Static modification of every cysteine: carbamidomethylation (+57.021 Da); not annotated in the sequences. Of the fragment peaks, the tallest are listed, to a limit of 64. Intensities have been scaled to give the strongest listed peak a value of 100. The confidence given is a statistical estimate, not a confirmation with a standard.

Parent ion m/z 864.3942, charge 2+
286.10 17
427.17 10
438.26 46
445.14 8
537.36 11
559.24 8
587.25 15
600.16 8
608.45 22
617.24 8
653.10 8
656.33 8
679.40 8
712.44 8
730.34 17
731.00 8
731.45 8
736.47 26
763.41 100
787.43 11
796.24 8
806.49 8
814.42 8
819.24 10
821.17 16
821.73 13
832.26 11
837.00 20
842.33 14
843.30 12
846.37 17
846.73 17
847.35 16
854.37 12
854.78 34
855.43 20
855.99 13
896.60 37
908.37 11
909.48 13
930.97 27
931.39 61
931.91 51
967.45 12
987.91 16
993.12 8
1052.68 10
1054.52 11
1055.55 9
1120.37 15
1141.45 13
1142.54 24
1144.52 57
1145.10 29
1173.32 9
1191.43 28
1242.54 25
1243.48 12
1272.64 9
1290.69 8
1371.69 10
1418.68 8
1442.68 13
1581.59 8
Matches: {"DGIAETSSACGAAVGAYK": 0.99}
Modified residues: only the fixed ones; Elemental formula: C71H114N20O28S; Theoretical neutral mass: 1726.7832 Da; Precursor error: -5.4 ppm; Share of listed intensity explained: 37%; Bond coverage: 14 of 17; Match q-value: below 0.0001; Species: Prymnesium parvum
Assignments:
286.10 17 b(3)
427.17 10 ?
438.26 46 y(4)
445.14 8 ?
537.36 11 y(5)
559.24 8 a(6)
587.25 15 b(6)
600.16 8 ?
608.45 22 y(6)
617.24 8 ?
653.10 8 ?
656.33 8 b(7)-H2O
679.40 8 y(7)
712.44 8 ?
730.34 17 ?
731.00 8 ?
731.45 8 ?
736.47 26 y(8)
763.41 100 ?
787.43 11 ?
796.24 8 ?
806.49 8 ?
814.42 8 b(9)-H2O
819.24 10 ?
821.17 16 ?
821.73 13 ?
832.26 11 b(9)
837.00 20 ?
842.33 14 ?
843.30 12 ?
846.37 17 ?
846.73 17 ?
847.35 16 ?
854.37 12 ?
854.78 34 ?
855.43 20 p-H2O++
855.99 13 ?
896.60 37 y(9)
908.37 11 ?
909.48 13 ?
930.97 27 ?
931.39 61 ?
931.91 51 ?
967.45 12 y(10)
987.91 16 ?
993.12 8 ?
1052.68 10 ?
1054.52 11 y(11)
1055.55 9 y(11) 13C
1120.37 15 b(12)
1141.45 13 y(12)
1142.54 24 ?
1144.52 57 ?
1145.10 29 ?
1173.32 9 ?
1191.43 28 b(13)
1242.54 25 y(13)
1243.48 12 y(13) 13C
1272.64 9 b(14)-H2O
1290.69 8 b(14)
1371.69 10 y(14)
1418.68 8 b(16)
1442.68 13 y(15)
1581.59 8 b(17)

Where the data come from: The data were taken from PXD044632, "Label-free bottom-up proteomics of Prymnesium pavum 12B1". Organism(s): Prymnesium parvum. Conditions of this sample: strain: 12B1; material: lyophilized cell pellet; extract: tryptic peptides (urea/SDS lysate). The peptides come from proteins digested with trypsin. Acquired on Orbitrap Fusion with CID. Fragment masses are of low resolution, good to about 0.5 m/z.